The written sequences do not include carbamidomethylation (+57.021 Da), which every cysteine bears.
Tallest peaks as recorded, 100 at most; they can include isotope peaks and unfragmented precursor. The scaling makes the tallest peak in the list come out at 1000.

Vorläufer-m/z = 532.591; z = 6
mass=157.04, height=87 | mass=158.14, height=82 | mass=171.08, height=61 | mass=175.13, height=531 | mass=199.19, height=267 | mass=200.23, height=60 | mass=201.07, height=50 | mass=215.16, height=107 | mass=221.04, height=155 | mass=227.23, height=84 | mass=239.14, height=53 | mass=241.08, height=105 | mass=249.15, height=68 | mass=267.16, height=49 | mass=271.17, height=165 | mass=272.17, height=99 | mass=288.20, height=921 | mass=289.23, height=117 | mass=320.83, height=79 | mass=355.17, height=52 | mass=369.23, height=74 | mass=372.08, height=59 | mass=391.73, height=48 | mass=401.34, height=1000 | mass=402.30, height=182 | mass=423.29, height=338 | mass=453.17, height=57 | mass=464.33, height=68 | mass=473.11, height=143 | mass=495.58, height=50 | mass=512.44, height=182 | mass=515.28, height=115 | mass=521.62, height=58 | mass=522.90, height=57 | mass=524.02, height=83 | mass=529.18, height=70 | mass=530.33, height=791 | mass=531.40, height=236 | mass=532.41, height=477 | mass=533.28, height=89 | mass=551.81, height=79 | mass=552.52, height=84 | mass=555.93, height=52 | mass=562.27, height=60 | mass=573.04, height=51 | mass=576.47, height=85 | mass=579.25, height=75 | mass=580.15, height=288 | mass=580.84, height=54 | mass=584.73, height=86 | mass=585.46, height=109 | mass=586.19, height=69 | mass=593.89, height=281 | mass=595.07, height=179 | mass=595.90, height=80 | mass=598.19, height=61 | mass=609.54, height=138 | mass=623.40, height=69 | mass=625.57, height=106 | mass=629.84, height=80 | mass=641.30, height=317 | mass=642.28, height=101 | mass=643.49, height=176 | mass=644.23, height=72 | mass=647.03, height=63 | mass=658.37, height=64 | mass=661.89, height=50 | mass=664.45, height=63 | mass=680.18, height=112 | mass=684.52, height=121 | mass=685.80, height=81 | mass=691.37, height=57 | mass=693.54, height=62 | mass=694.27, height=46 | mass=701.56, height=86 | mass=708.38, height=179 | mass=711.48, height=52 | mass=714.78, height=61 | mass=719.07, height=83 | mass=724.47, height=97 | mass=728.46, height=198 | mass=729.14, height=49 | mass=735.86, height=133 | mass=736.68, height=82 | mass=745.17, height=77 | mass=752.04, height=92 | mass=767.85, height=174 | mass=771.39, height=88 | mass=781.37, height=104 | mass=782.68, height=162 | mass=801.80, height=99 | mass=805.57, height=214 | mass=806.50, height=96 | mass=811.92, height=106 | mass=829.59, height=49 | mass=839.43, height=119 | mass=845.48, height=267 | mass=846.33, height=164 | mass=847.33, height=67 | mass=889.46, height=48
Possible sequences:
1. RMGKTEIIAET(ph)GAGQHGVAS(ph)ALAS(ph)ALLGLK: 0.45
2. RMGKT(ph)EIIAET(ph)GAGQHGVAS(ph)ALASALLGLK: 0.15
3. RMGKT(ph)EIIAET(ph)GAGQHGVASALAS(ph)ALLGLK: 0.15
4. RMGKT(ph)EIIAETGAGQHGVAS(ph)ALAS(ph)ALLGLK: 0.10
Measured neutral mass: 3189.502 Da
Ions assigned, assuming the first: 288.20 is b2 | 684.52 is b12++ | 781.37 is y7

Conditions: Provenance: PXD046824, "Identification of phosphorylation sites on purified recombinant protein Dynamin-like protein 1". organism=Homo sapiens. Recorded for this sample: material: purified recombinant Drp1 protein; extract: in-gel trypsin digest. Spectra from Orbitrap Fusion. Low-resolution MS/MS; allow 0.5 m/z on fragment masses.